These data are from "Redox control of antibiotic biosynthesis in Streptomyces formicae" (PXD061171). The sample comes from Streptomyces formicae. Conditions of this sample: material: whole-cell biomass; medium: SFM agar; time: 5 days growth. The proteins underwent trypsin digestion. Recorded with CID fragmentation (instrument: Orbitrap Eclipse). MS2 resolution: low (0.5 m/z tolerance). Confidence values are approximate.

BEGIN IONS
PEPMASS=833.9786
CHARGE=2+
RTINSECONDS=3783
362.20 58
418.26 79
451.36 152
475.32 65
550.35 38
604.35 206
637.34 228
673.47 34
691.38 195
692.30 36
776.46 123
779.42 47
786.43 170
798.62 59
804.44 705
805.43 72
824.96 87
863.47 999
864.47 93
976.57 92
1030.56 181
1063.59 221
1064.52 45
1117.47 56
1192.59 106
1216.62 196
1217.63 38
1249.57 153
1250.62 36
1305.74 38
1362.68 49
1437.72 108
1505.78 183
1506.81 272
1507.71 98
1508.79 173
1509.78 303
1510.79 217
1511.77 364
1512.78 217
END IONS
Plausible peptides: {"[TMTpro]-GLESLPEGEK[TMTpro]": 0.99}
Error: -0.5 ppm
Share of listed intensity explained: 63%
Backbone bonds with an ion: 7 of 9
Protein match: Isocitrate dehydrogenase [NADP] (KY5_1371c, A0A291Q3V9)
Location: 303-312
Protein's organism: Streptomyces formicae
Annotation:
ion	m/z
b1	362.20
y1	451.36
b2	475.32
b3	604.35
y3	637.34
b4-18	673.47
b4	691.38
b4 isotope	692.30
a5	776.46
b5-18	786.43
b5	804.44
b5 isotope	805.43
parent-18^2+	824.96
y5	863.47
y5 isotope	864.47
y6	976.57
b7	1030.56
y7	1063.59
y7 isotope	1064.52
y8	1192.59
b9	1216.62
b9 isotope	1217.63
y9	1305.74